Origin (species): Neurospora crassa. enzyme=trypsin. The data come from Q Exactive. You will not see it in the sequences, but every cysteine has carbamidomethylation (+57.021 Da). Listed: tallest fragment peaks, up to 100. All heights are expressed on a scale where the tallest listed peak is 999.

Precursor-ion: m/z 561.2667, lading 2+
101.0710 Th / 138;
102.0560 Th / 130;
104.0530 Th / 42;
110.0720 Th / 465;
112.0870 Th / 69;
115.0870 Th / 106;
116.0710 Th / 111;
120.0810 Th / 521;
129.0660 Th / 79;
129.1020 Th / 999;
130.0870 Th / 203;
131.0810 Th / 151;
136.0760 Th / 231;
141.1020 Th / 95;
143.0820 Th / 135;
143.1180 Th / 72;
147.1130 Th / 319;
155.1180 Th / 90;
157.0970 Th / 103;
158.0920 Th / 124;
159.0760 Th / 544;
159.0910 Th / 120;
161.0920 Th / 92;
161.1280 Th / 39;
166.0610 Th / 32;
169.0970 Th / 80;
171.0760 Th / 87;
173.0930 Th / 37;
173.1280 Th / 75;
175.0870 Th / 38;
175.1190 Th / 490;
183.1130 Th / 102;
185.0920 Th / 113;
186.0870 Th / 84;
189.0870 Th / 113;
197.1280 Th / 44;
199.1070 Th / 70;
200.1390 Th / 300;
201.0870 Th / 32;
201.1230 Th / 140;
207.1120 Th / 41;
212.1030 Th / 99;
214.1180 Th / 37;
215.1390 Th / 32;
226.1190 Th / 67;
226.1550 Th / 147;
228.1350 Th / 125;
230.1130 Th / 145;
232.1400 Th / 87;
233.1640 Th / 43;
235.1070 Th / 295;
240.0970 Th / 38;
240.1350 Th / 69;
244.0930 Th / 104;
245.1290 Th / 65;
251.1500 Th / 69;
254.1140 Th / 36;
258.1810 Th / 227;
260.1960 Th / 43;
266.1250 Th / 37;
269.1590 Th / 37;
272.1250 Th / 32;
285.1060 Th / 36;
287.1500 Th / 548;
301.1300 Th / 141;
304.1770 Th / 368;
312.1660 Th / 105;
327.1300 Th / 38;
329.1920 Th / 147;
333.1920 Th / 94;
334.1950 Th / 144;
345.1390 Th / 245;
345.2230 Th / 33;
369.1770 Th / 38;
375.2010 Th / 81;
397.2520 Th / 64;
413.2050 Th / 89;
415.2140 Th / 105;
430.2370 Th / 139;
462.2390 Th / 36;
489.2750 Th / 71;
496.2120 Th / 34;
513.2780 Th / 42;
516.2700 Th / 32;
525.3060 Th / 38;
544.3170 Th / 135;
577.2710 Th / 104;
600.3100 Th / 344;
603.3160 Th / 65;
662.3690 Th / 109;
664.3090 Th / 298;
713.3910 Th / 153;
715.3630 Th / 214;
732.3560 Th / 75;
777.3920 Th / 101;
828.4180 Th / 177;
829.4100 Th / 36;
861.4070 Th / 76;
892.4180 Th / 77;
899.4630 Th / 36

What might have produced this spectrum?
TGADISM(ox)TPGR [99%]

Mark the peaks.
ion	m/z
y1	175.1190
y2	232.1400
y3	329.1920
y4	430.2370
y5	577.2710
y6	664.3090
y7	777.3920
y8	892.4180
b2	159.0760
b3	230.1130
b4	345.1390
y1-NH3	158.0920
y3-NH3	312.1660
y5-CH4SO	513.2780
y6-CH4SO	600.3100
y7-CH4SO	713.3910
y8-CH4SO	828.4180
b3-H2O	212.1030
b4-H2O	327.1300
a2	131.0810
internal GAD	244.0930
imm. M	104.0530
imm. R-NH3	112.0870